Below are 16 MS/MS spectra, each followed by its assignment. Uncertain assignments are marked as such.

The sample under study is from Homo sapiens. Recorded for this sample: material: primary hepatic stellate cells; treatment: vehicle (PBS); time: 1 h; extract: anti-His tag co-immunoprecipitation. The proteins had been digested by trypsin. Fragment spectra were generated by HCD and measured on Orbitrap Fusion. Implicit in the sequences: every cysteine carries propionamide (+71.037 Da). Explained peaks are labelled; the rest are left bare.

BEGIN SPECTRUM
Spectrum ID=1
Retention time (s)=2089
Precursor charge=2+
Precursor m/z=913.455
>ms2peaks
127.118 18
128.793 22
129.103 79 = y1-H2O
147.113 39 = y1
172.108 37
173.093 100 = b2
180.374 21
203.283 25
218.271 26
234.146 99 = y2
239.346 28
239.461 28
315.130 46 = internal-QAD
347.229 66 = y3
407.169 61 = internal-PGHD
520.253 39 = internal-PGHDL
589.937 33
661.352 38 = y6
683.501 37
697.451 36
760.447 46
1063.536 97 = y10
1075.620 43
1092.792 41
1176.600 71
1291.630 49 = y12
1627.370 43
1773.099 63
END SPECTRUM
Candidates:
- TAAPGHDLSDTVQADLSK 90%

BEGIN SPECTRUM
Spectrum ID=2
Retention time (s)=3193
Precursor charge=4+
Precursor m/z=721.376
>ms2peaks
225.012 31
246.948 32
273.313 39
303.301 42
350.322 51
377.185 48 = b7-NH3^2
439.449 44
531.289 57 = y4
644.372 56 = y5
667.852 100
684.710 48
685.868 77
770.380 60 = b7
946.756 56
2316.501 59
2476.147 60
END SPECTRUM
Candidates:
- DRVGVQDFVLLENFTSEAAFIENLR 60%
- something else 40%

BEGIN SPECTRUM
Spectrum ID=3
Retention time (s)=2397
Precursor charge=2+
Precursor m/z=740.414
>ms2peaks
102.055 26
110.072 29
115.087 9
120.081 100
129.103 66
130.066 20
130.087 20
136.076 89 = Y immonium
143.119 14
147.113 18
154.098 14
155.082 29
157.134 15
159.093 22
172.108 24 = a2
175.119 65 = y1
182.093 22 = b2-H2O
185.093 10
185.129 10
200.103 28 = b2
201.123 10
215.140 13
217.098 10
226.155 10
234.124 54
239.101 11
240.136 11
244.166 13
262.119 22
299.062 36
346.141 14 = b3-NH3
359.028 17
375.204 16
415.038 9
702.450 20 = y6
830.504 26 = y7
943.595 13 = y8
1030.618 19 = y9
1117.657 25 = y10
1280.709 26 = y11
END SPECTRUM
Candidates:
- QAYSSLQTVTLLR 99%

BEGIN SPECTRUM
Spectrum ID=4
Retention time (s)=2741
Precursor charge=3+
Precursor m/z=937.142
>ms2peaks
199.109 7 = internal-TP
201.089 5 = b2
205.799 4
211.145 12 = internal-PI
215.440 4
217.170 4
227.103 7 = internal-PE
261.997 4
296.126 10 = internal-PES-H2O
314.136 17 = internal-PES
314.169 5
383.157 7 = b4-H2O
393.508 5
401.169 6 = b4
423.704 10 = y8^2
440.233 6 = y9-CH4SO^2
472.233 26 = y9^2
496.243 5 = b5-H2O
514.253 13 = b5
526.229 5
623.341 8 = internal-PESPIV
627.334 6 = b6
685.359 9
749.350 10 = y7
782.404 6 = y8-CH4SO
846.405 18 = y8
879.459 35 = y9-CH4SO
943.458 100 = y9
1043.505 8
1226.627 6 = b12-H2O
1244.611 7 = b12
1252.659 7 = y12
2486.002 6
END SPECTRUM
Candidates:
- EAEALLQSMGLTPESPIVPPPM[+15.9949]SPSSK 90%

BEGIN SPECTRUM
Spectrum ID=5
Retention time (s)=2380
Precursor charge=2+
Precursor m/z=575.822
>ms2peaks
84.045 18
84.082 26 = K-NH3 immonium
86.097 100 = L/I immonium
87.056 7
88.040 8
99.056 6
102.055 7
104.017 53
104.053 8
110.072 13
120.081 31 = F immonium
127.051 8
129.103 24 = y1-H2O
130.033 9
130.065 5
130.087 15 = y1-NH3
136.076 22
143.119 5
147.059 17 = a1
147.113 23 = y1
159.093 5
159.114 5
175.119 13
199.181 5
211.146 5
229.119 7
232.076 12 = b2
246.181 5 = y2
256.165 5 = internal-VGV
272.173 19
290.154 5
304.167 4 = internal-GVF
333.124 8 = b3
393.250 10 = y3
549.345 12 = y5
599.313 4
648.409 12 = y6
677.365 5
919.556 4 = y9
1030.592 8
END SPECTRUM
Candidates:
- CGTGIVGVFVK 99%

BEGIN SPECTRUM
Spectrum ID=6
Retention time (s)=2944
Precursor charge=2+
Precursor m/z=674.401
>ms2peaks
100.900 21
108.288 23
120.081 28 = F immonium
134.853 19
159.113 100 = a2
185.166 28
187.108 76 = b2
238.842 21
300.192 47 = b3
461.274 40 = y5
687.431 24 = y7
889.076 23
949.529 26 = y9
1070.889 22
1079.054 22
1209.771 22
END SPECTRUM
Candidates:
- SVLVDFLIGSGLK 90%

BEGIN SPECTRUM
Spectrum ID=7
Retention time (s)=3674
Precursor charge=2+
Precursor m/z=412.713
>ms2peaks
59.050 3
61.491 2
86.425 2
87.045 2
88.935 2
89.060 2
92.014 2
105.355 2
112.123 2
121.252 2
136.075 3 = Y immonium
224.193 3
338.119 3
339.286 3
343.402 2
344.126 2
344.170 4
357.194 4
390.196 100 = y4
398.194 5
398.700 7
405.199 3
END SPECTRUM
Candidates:
- GYTLAGDK 45%
- something else 55%

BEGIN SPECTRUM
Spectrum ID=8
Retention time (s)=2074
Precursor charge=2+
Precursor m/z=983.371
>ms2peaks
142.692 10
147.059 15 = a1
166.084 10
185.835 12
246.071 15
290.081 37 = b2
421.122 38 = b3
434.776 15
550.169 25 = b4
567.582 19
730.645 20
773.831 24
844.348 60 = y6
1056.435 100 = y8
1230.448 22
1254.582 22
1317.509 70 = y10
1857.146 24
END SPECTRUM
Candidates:
- CDMEVSCPDGYTCCR 99%

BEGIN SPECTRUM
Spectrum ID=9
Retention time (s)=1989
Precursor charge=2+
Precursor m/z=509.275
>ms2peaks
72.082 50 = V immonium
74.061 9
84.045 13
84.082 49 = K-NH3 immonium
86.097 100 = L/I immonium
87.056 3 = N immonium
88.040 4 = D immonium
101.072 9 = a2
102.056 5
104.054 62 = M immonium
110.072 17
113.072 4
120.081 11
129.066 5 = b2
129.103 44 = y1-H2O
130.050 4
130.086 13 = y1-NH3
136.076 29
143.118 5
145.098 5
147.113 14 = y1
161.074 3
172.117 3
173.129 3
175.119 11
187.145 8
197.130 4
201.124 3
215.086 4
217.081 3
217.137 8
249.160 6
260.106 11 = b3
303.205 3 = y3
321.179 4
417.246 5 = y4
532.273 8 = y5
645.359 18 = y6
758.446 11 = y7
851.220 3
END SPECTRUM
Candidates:
- AGMIIDNGVK 99%

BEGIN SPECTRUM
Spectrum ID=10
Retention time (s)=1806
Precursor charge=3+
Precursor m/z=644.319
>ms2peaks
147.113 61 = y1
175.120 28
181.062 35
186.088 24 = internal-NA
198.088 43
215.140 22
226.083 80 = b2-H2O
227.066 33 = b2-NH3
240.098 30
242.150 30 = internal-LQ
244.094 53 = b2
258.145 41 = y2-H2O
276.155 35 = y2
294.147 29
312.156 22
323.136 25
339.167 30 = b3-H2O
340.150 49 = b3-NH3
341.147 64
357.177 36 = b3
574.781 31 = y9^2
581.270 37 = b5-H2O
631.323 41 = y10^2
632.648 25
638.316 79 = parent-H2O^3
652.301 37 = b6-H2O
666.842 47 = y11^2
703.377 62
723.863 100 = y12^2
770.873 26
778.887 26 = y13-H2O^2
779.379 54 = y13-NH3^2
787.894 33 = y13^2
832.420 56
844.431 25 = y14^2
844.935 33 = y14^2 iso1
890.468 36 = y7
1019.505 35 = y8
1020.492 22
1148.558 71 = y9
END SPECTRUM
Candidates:
- QDLQNALEESERNKEK 90%

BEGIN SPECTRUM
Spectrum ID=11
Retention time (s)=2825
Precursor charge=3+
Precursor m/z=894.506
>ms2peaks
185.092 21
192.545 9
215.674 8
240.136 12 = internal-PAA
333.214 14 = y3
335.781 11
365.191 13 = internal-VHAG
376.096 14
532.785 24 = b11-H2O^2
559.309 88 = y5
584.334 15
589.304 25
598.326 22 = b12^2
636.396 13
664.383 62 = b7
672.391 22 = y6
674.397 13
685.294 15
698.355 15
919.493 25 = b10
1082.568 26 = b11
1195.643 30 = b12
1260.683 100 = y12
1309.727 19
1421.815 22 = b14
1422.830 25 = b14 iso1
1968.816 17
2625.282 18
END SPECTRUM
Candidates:
- SLVHAGVPASYLLIPAASYVLPEVSK 90%

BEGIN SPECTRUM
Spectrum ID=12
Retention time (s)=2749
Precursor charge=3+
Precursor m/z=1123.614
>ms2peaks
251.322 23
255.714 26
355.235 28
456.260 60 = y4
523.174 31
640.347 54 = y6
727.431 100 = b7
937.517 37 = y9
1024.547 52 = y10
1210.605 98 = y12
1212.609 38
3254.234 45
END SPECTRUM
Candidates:
- RAAPLAFPPLGLTPSPTASSLLGESPSLPSPPSR 60%
- something else 40%

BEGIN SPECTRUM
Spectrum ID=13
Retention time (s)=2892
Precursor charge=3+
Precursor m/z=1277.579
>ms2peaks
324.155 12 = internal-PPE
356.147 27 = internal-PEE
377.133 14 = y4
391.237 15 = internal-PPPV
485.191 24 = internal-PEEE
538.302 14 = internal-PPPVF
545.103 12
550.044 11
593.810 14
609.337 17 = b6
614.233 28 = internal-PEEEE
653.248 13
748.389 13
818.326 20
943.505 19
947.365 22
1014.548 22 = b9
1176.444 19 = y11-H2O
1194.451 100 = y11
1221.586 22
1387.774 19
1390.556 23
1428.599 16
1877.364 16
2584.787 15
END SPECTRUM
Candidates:
- APPPVFYNKPPEIDITCWDADPVPEEEEGFEGGD 60%
- something else 40%

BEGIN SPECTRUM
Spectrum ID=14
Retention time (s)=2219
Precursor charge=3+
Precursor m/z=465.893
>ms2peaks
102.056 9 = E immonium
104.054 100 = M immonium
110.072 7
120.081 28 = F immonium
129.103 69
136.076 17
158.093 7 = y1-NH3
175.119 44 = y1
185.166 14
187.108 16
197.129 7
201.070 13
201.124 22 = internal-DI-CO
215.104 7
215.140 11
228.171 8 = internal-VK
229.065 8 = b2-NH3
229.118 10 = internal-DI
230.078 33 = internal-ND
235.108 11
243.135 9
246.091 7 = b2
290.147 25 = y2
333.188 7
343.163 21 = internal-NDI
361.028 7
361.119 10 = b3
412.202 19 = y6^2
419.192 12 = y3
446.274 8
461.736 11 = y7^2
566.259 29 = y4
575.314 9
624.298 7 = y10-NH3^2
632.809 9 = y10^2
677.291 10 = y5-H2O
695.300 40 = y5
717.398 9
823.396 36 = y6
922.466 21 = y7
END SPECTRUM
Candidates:
- MNDIVKEFEDR 99%

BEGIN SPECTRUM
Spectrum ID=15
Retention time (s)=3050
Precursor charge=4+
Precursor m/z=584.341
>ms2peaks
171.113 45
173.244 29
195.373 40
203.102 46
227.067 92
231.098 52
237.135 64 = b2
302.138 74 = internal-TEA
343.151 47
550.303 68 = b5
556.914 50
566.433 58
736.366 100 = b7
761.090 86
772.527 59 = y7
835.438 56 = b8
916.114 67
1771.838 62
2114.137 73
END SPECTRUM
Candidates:
- VHAELADVLTEAVVDSILAIKK 60%
- something else 40%

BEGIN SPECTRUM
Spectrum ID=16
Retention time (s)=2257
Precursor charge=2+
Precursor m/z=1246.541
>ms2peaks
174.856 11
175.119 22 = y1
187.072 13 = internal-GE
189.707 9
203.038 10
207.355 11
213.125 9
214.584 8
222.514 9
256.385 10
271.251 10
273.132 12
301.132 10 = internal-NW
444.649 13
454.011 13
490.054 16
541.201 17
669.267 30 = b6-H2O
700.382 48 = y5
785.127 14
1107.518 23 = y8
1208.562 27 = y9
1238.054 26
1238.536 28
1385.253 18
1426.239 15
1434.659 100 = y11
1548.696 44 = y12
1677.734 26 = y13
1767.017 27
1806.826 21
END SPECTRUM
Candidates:
- EAGENWQENPETYEDSFYKR 90%